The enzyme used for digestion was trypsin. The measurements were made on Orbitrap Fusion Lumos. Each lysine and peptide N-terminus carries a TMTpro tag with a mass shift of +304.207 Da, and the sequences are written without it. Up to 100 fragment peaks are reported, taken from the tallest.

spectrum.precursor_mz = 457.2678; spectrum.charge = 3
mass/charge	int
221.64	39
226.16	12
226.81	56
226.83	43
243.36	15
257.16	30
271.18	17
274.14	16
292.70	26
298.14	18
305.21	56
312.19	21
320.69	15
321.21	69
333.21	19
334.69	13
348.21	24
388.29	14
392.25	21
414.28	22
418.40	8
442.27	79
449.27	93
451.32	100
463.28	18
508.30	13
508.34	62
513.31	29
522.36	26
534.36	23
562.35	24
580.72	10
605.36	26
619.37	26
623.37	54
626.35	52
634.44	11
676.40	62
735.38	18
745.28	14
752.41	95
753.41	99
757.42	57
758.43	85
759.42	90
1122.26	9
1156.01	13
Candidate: SGIGGADGK [99%]
Formula: C46[13C]14H102N12[15N]4O19; Theoretical neutral mass: 1368.7858 Da; Share of listed intensity explained: 33%; Observed mass: 1368.782 Da; Order not shown by the fragments: none
Matched peaks: y(1) = 451.32 | y(1)++ = 226.16 | y(2) = 508.34 | y(3) = 623.37 | y(3)++ = 312.19 | b(1) = 392.25 | b(2) = 449.27 | b(3) = 562.35 | b(4) = 619.37 | b(5) = 676.40 | y(3)-H2O = 605.36 | a(3) = 534.36 | intact tag = 305.21